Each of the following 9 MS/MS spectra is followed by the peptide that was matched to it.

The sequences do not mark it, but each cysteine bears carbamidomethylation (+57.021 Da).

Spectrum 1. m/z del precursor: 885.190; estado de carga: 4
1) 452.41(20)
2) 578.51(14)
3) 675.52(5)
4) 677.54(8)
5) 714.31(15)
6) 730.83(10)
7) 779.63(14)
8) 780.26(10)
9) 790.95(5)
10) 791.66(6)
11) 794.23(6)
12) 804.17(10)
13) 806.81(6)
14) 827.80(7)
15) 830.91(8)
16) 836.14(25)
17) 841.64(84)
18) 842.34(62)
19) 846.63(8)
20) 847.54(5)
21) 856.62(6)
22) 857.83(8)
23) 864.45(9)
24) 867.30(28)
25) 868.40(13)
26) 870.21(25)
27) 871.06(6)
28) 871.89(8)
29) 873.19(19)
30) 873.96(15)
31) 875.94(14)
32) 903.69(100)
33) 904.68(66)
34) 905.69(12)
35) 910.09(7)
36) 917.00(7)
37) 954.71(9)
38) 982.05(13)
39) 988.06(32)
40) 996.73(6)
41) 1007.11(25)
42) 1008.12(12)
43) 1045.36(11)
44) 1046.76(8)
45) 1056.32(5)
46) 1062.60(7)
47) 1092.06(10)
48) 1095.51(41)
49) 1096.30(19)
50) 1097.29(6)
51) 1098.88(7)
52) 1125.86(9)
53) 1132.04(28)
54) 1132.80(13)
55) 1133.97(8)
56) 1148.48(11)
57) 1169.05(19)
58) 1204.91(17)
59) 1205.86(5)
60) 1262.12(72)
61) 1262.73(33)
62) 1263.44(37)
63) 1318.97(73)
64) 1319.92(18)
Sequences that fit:
* VESGTGTVGISDHAQHELGDVVFADLPEVGSSVTK (confidence 90%)
Theoretical neutral mass: 3536.7271 Da; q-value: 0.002; Neutral mass: 3536.731 Da; Order not fixed by the main ion series: V1-G4, T5-E17, G19-V22, A24-D25, P27-E28, G30-K35
Marked peaks: 903.69 y9; 841.64 b25(3+); 904.68 y9 isotope; 1095.51 b22(2+); 452.41 y9(2+); 1169.05 b23(2+); 578.51 y6; 730.83 b22(3+); 677.54 y7; 910.09 b18(2+); 917.00 y18(2+); 675.52 y13(2+); 1056.32 y31(3+)

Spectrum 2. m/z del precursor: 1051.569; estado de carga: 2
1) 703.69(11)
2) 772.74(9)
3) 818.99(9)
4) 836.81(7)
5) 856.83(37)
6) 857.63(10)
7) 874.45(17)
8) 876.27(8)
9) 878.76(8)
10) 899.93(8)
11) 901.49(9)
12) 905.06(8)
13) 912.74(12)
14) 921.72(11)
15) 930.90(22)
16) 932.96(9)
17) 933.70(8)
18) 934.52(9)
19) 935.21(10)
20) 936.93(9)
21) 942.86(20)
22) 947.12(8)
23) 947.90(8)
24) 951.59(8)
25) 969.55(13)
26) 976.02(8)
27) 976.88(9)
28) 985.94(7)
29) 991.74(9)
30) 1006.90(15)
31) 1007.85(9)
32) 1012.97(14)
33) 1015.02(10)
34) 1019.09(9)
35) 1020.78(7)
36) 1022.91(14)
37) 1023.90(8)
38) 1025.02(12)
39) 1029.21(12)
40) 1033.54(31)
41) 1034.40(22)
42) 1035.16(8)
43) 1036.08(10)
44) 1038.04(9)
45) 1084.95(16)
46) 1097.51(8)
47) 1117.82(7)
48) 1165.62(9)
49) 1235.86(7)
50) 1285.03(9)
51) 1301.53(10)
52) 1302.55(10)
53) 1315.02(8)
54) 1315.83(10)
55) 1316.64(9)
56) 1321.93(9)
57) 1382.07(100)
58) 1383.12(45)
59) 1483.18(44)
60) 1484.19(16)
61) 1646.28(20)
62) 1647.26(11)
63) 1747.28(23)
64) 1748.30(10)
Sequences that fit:
* NQITYTPSLAAGLFLDHLK (confidence 99%)
Theoretical neutral mass: 2101.1208 Da; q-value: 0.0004; Neutral mass: 2101.123 Da; Order not fixed by the main ion series: N1-Q2, S8-L9, G12-L13, F14-K19
Marked peaks: 1382.07 y13; 1383.12 y13 isotope; 1483.18 y14; 1747.28 y16; 930.90 y17(2+); 1646.28 y15; 942.86 y8; 874.45 y16(2+); 1484.19 y14 isotope; 1084.95 y10; 703.69 b6-H2O; 1647.26 y15 isotope; 1748.30 y16 isotope; 772.74 y6; 1285.03 y12; 985.94 y18-H2O(2+)

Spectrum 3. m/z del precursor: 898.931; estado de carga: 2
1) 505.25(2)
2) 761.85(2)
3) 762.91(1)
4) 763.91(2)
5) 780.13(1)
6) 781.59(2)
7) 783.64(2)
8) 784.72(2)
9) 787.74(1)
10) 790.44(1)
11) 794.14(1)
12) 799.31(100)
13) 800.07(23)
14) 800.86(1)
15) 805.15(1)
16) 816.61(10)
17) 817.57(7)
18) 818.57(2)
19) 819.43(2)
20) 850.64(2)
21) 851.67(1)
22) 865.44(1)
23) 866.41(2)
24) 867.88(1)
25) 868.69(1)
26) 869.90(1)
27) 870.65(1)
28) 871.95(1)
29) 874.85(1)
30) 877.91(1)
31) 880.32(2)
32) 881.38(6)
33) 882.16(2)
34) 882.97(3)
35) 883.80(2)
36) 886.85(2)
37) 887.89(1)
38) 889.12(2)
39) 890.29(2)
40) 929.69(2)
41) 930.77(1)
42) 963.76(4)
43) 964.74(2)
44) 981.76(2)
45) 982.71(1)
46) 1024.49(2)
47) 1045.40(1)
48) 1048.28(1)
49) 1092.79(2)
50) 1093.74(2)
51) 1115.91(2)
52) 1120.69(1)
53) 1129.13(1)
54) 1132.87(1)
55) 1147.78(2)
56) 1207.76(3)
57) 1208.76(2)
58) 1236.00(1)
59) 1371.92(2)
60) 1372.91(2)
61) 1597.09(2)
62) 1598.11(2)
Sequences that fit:
* SIPEYDYLPFFYSR (confidence 90%)
Theoretical neutral mass: 1795.8457 Da; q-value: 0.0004; Neutral mass: 1795.847 Da; Order not fixed by the main ion series: S1-I2, P3-Y7, P9-R14
Marked peaks: 799.31 y12(2+); 816.61 y6; 963.76 b8-H2O; 929.69 y7; 964.74 b8-H2O isotope; 930.77 y7 isotope

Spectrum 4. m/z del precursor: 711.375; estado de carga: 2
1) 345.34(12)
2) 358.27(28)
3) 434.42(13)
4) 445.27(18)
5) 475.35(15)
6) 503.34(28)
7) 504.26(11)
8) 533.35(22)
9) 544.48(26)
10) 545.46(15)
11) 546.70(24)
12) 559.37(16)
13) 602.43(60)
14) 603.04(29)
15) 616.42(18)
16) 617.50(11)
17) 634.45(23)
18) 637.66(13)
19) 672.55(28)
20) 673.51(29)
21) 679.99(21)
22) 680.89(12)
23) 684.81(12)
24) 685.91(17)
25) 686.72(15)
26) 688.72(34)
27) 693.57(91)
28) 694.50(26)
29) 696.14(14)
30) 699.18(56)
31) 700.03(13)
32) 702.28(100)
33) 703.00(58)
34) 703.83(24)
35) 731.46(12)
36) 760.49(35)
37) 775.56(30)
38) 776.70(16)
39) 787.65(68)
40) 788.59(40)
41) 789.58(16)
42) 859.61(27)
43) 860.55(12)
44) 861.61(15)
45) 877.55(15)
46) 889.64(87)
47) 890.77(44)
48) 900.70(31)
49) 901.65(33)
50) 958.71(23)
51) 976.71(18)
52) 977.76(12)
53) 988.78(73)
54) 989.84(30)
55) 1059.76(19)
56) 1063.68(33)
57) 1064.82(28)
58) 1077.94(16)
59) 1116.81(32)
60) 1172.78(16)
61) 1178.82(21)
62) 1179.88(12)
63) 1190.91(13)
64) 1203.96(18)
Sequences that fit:
* FASGAVNSETLLGR (confidence 99%)
Theoretical neutral mass: 1420.7310 Da; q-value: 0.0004; Neutral mass: 1420.735 Da; Order not fixed by the main ion series: F1-A2, E9-L12, G13-R14
Marked peaks: 702.28 precursor-H2O(2+); 889.64 y8; 988.78 y9; 602.43 y12(2+); 890.77 y8 isotope; 688.72 y6; 1116.81 y11; 989.84 y9 isotope; 775.56 y7; 533.35 b6; 1059.76 y10; 1172.78 b12-H2O; 776.70 y7 isotope; 1190.91 b12; 434.42 b5; 345.34 b4-H2O or y3

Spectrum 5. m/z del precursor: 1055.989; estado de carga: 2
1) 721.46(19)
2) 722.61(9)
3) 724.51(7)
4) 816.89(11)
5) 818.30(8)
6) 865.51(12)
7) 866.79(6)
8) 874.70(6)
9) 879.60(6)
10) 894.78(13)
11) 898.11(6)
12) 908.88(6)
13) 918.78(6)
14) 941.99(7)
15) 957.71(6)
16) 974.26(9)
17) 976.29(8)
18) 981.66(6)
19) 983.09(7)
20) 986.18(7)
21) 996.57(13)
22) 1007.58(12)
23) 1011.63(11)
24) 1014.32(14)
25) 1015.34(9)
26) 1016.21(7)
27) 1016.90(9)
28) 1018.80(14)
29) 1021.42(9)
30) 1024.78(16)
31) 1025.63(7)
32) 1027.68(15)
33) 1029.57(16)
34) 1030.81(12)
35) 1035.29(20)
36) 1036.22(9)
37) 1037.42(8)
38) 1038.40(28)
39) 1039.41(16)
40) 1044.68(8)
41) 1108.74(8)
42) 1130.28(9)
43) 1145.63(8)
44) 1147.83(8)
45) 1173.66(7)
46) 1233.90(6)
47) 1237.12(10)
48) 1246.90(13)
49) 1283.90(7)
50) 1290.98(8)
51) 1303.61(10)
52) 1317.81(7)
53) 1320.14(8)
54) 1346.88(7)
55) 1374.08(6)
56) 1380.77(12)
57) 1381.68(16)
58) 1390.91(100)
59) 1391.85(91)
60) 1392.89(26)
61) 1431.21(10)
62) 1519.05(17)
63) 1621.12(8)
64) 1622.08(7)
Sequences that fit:
* GCVYLQPGSGQVTCIGGDSR (confidence 90%)
Theoretical neutral mass: 2109.9572 Da; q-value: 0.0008; Neutral mass: 2109.963 Da; Order not fixed by the main ion series: C2-V3, P7-Q11, T13-I15, G16-R20
Marked peaks: 1390.91 y14; 1391.85 y14 isotope; 721.46 b6; 1519.05 y15; 1027.68 y19(2+); 1246.90 b12; 865.51 y8; 816.89 y16(2+); 722.61 b6 isotope; 1621.12 b15; 1147.83 b11; 1622.08 b15 isotope; 898.11 y17(2+)

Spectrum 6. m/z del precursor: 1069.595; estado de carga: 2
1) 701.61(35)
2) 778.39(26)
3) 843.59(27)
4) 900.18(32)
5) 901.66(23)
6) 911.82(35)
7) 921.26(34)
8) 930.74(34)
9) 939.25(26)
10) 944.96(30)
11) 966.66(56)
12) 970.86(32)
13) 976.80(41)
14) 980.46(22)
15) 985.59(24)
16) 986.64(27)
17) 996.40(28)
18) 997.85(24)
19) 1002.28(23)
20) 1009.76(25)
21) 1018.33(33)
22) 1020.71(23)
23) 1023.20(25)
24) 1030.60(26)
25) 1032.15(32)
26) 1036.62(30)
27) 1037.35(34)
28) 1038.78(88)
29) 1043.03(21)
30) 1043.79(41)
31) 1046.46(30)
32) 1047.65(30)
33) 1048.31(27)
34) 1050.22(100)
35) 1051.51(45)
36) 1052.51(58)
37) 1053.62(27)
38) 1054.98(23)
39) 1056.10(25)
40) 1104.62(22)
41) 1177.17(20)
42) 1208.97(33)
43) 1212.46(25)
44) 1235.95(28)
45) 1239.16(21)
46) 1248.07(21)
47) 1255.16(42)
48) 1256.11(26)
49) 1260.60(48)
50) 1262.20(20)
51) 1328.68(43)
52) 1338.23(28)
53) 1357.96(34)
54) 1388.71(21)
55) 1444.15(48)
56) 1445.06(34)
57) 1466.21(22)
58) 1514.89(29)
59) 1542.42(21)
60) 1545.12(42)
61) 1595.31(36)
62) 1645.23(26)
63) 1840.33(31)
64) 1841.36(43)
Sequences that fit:
* AVKPVVTGVEVEGGDGVIGSIR (confidence 90%)
Theoretical neutral mass: 2137.1743 Da; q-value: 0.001; Neutral mass: 2137.175 Da; Order not fixed by the main ion series: A1-K3, P4-V6, G8-E12, G13-D15, G16-R22
Marked peaks: 1444.15 y15; 1841.36 y19 isotope; 1545.12 y16; 701.61 y7; 1445.06 y15 isotope; 930.74 y10; 1208.97 b12; 1840.33 y19; 1248.07 b13-H2O

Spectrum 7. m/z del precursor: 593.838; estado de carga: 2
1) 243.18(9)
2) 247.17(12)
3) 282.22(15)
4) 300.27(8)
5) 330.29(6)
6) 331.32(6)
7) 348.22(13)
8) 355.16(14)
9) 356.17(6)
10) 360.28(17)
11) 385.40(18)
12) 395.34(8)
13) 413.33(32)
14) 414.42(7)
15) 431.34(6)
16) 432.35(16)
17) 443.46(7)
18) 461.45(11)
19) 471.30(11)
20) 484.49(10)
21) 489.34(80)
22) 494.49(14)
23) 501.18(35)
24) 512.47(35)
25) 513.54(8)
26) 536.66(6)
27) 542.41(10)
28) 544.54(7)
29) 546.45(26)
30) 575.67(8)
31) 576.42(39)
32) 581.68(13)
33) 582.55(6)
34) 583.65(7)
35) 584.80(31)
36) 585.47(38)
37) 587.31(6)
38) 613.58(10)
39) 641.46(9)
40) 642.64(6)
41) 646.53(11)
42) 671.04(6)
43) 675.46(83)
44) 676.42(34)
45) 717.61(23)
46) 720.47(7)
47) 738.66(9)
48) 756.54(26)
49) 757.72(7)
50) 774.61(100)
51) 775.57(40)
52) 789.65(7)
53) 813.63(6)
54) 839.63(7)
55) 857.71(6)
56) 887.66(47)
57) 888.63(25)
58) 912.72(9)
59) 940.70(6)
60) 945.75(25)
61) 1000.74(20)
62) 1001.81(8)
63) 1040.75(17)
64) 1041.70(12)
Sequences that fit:
* VSLLVEDGVQK (confidence 99%)
Theoretical neutral mass: 1185.6605 Da; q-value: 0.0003; Neutral mass: 1185.661 Da; Order not fixed by the main ion series: none
Marked peaks: 774.61 y7; 675.46 y6; 887.66 y8; 775.57 y7 isotope; 501.18 y9(2+); 512.47 b5; 676.42 y6 isotope; 413.33 b4; 584.80 precursor-H2O(2+); 546.45 y5; 756.54 b7; 888.63 y8 isotope; 1000.74 y9; 385.40 a4; 1040.75 b10; 494.49 b5-H2O; 1041.70 b10 isotope; 613.58 a6; 484.49 a5; 641.46 b6; 912.72 b9; 300.27 b3; 1001.81 y9 isotope; 395.34 b4-H2O; 513.54 b5 isotope; 544.54 y10(2+); 757.72 b7 isotope; 813.63 b8; 431.34 y4

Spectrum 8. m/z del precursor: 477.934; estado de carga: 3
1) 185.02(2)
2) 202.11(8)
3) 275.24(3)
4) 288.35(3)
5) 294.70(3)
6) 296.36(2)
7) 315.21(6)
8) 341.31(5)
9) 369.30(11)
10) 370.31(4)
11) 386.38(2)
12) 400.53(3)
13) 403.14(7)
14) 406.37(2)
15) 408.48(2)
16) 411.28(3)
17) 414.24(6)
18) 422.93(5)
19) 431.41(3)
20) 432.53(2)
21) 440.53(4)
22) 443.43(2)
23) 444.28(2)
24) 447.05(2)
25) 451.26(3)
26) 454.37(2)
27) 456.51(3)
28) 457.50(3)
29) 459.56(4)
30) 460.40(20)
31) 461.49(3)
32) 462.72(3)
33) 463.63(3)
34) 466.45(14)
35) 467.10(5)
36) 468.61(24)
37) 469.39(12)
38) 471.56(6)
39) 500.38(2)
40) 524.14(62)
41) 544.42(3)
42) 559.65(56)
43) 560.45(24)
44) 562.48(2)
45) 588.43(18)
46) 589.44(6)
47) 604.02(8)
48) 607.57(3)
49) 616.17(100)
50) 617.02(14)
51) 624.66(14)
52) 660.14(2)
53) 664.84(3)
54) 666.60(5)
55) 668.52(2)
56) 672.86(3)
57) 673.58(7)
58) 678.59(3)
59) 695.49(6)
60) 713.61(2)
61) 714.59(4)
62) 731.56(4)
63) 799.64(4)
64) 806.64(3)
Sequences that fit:
* SNLAVM[Oxidation]VIPTDKK (confidence 99%)
Theoretical neutral mass: 1430.7803 Da; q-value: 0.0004; Neutral mass: 1430.780 Da; Order not fixed by the main ion series: S1-N2, V5-I8, P9-D11
Marked peaks: 616.17 y11(2+); 524.14 y9(2+); 559.65 y10(2+); 588.43 y5; 369.30 b4-NH3; 202.11 b2; 315.21 b3; 589.44 y5 isotope; 370.31 b4-NH3 isotope; 275.24 y2; 386.38 b4

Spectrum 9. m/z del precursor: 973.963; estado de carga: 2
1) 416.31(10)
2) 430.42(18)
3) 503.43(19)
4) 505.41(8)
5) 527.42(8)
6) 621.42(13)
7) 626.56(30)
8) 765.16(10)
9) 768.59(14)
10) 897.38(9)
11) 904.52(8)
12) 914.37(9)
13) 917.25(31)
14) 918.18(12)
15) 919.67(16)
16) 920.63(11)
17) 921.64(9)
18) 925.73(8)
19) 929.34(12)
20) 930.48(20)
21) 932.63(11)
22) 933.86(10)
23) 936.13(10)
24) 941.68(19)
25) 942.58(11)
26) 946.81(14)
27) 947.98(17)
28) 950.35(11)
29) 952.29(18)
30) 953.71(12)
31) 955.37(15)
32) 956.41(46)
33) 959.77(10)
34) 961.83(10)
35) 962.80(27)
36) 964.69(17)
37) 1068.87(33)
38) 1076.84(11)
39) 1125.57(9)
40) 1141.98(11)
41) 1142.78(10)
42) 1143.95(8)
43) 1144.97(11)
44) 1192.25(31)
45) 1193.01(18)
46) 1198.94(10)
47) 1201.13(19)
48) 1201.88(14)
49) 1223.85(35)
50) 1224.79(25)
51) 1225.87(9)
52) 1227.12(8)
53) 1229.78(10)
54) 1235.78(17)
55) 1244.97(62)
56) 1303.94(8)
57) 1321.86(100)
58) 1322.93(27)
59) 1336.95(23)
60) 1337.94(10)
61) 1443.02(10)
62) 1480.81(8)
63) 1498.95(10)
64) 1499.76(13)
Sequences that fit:
* [Acetyl]-GELANVPVEDLM[Oxidation]GELM[Oxidation]R (confidence 90%)
Theoretical neutral mass: 1945.9125 Da; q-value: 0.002; Neutral mass: 1945.911 Da; Order not fixed by the main ion series: G1-N5, P7-V8, E9-L11, G13-R17
Marked peaks: 1321.86 y11; 626.56 b6; 1322.93 y11 isotope; 768.59 y6; 621.42 y5; 1125.57 y9; 527.42 b5; 1303.94 y11-H2O

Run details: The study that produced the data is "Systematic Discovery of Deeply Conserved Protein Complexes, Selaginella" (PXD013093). Source organism: Selaginella moellendorffii. Proteolytic enzyme: trypsin. Recorded on Orbitrap Fusion Lumos. Fragment m/z values are accurate only to about 0.5.